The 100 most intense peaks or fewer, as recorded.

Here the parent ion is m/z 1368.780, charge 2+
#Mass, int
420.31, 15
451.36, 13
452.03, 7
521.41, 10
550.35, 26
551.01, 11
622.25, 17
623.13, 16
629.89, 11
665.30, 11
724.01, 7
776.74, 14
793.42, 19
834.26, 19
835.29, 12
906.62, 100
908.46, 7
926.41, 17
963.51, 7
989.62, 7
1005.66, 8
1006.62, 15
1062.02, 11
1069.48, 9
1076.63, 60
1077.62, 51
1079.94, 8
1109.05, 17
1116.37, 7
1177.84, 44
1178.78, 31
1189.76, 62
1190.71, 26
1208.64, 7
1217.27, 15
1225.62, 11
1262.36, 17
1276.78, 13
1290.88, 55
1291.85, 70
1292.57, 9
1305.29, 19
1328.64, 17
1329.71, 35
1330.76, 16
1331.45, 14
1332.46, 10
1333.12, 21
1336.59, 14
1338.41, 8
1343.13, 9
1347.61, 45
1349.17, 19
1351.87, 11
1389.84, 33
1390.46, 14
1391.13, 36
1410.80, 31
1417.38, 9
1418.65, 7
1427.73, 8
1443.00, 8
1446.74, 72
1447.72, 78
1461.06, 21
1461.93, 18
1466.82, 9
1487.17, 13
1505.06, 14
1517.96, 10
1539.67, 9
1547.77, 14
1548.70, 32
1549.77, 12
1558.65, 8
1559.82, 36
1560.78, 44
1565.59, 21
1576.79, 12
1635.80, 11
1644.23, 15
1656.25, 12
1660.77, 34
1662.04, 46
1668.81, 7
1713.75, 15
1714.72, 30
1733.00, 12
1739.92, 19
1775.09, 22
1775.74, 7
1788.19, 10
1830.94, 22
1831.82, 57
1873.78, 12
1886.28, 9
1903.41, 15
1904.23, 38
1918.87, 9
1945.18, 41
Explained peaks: 451.36 y1 +K[TMTpro]; 550.35 y2 +V; 665.30 y3 +D; 793.42 y4 +Q; 906.62 y5 +L; 1005.66 y6 +V; 1177.84 y8 +TA; 1290.88 y9 +L; 1389.84 y10 +V; 1461.06 y11 +A; 1547.77 y12 +S; 420.31 b1 +[TMTpro]-D; 521.41 b2 +T; 622.25 b3 +T; 834.26 b5 +PD; 963.51 b6 +E; 1189.76 b8 +LL; 1276.78 b9 +S; 1347.61 b10 +A; 1446.74 b11 +V; 1559.82 b12 +L; 1830.94 b15 +TAV; 1443.00 y11-H2O; 1329.71 b10-H2O; 1418.65 a11; 1076.63 y7 or b7; 1660.77 b13 or y13; 835.29 b5 M+1; 1178.78 y8 M+1; 1190.71 b8 M+1; 1330.76 b10-H2O M+1; 1447.72 b11 M+1; 1461.93 y11 M+1
Best candidate: [TMTpro]-DTTPDELLSAVLTAVLQDVK[TMTpro] (99%)
PTMs: a TMTpro tag on the N-terminus and a TMTpro tag on K20 | Chemical formula: C109[13C]14H208N24[15N]4O40 | Intensity explained: 46% | Residues the ladder does not order: P4-D5, T13-A14

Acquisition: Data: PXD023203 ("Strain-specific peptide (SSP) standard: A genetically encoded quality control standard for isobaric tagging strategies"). Organism of origin: Mus musculus. Proteins were digested with trypsin. Note that the data were acquired on Orbitrap Eclipse with CID fragmentation. Fragment m/z values are accurate only to about 0.5.